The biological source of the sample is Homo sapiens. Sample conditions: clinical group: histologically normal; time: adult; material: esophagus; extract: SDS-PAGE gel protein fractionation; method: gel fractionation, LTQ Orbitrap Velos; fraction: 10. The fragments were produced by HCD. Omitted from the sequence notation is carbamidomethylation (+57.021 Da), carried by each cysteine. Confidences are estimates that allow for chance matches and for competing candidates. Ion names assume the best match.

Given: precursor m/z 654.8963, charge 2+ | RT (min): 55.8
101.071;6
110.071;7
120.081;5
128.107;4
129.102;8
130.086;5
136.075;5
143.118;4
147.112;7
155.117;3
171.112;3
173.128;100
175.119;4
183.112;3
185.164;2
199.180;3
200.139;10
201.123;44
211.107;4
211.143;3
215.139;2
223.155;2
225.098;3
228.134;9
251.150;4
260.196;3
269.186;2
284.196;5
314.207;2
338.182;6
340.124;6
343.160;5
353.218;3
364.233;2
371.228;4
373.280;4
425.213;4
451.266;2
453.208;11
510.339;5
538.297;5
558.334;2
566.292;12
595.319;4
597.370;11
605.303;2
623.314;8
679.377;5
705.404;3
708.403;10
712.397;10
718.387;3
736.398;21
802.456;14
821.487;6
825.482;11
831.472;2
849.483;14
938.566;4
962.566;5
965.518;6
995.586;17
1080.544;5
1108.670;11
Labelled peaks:
147.112  y1
260.196  y2
373.280  y3
510.339  y4
597.370  y5
712.397  y6
825.482  y7
938.566  y8
995.586  y9
1108.670  y10
201.123  b2
314.207  b3
371.228  b4
129.102  y1-H2O
130.086  y1-NH3
183.112  b2-H2O
353.218  b4-H2O
173.128  a2
143.118  internal LG-CO
171.112  internal LG
223.155  internal HL-CO
225.098  internal SH
251.150  internal HL
284.196  internal LGL
338.182  internal SHL
340.124  internal DSH
364.233  internal HLI
451.266  internal SHLI
453.208  internal LDSH
110.071  immonium H
Top candidate: TVLGLLDSHLIK (confidence 99%)
Modifications: none
Theoretical neutral mass: 1307.7813 Da
Error: -2.5 ppm
Bonds covered: 10 of 11
Protein match: 14-3-3 protein sigma (SFN, P31947)
Species: Homo sapiens